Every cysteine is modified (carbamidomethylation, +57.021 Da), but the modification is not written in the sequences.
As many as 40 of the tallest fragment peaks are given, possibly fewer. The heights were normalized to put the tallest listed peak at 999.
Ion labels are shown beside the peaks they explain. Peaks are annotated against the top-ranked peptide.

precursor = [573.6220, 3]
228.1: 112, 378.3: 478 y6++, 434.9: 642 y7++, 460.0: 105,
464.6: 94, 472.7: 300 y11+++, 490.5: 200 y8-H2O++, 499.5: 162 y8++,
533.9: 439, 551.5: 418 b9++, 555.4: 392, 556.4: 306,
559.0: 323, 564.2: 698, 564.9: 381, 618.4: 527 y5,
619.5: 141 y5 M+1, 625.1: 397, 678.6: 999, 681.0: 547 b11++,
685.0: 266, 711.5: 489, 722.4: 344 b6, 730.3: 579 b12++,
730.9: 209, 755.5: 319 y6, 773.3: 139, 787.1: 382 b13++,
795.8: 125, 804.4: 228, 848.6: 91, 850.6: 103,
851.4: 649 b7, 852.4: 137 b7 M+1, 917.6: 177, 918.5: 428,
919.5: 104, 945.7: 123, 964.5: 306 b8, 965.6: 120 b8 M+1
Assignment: STDRFDEIHVCVLK
Match probability: 99%
Modifications: only the fixed ones
Chemical formula: C74H119N21O24S
Theoretical neutral mass: 1717.8458 Da
Share of listed intensity explained: 48%
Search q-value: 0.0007
Protein match: Phosphopantetheine adenylyltransferase (coaD, A6QFX8)
Position in protein: 26-39
Taxon: Staphylococcus aureus
Precursor neutral mass: 1717.844 Da

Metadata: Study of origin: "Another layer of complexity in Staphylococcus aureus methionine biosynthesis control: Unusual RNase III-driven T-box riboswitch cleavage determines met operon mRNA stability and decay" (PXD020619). Biological source: Staphylococcus aureus subsp. aureus str. Newman. Experimental condition: strain: Newman; material: cells; medium: chemically defined medium without methionine; treatment: methionine addition after methionine deprivation; dose: 10 mM methionine. Protease: trypsin. Fragment masses are of low resolution, good to about 0.5 m/z.